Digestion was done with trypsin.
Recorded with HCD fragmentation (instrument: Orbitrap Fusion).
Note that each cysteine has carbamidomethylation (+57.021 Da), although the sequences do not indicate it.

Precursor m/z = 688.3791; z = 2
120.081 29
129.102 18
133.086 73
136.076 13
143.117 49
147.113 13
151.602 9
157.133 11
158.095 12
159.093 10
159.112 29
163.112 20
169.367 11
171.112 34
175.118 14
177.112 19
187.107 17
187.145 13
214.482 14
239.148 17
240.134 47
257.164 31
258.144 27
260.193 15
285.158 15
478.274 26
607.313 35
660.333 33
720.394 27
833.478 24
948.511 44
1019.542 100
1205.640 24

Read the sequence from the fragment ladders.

The precursor m/z of 688.3791 at charge 2+ translates to a neutral mass of 1374.744 Da.

Starting from water plus a proton (19.018), the y series reads from the C-terminus:
y1 147.113: +128.095 = K
y2 260.193: +113.080 = L/I
y4 478.274: +218.081 = a gap (could be A + M(+15.99), or M + S, in either order)
y5 607.313: +129.039 = E
y6 720.394: +113.081 = L/I
y7 833.478: +113.084 = L/I
y8 948.511: +115.033 = D
y9 1019.542: +71.031 = A
y ion 1205.640: +186.098 = a gap (could be W, or S + V, in either order)
Mass difference, last y ion to MH+: 170.11 = a gap (could be A + V, or G + L/I, in either order)

b-ion ladder, read starting at the N-terminus, from a single proton (1.007):
b2 171.112: +170.105 = a gap (could be A + V, or G + L/I, in either order)
b3 258.144: +87.032 = S

The complement of y 1019.542 lies 99.07 from b 258.144: V

These singly charged ions give only part of the sequence: [170.105]SVADLLE[218.081]LK. Leu and Ile weigh the same, so both are written L.

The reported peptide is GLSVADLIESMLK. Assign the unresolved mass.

- GL: calculated 170.106, observed 170.105
- SM: calculated 218.073, observed 218.081
Whole peptide: calculated 1374.743 Da, measured 1374.744.

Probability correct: 0.99
Labelled peaks: y1+ at 147.113 | y2+ at 260.193 | y4+ at 478.274 | y5+ at 607.313 | y6+ at 720.394 | y7+ at 833.478 | y8+ at 948.511 | y9+ at 1019.542 | y11+ at 1205.640 | b2+ at 171.112 | b3+ at 258.144 | y1-H2O+ at 129.102 | b3-H2O+ at 240.134 | a2+ at 143.117 | int. SV-CO at 159.112 | int. SV at 187.107